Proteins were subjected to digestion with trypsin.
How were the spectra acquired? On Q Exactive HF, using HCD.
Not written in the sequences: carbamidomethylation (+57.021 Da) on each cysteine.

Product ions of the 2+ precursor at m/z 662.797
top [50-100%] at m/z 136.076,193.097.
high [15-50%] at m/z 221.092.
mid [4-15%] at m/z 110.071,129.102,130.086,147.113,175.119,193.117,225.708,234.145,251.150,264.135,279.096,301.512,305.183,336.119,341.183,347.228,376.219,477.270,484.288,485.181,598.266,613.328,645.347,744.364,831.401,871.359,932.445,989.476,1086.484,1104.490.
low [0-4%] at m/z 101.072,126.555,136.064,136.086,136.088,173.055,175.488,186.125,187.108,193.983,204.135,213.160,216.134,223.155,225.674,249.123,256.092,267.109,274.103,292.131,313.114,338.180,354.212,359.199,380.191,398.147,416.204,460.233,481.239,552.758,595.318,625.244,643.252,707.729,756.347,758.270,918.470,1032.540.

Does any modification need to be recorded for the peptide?
No modifications to list.

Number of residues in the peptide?
A total of 12 residues.

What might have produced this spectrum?
* GYDGTSMEHLSK [0.99]

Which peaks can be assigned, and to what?
110.071 imm. H
129.102 y1-H2O
130.086 y1-NH3
136.076 imm. Y
147.113 y1
173.055 internal DG
193.097 a2
216.134 y2-H2O
221.092 b2
223.155 internal HL-CO
234.145 y2
251.150 internal HL
256.092 internal DGT-H2O
267.109 internal EH
274.103 internal DGT
279.096 internal YD
336.119 b3
338.180 internal HLS
347.228 y3
380.191 internal EHL
398.147 internal MEH
416.204 y7^2+
484.288 y4
485.181 internal SMEH
552.758 y10^2+
595.318 y5-H2O
613.328 y5
744.364 y6
831.401 y7
932.445 y8
989.476 y9
1086.484 y10-H2O
1104.490 y10

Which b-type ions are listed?
b2 and b3.

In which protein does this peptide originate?
TetR/AcrR family transcriptional regulator (OGH68_18870, A0ABY6IC71), residues 26 to 37.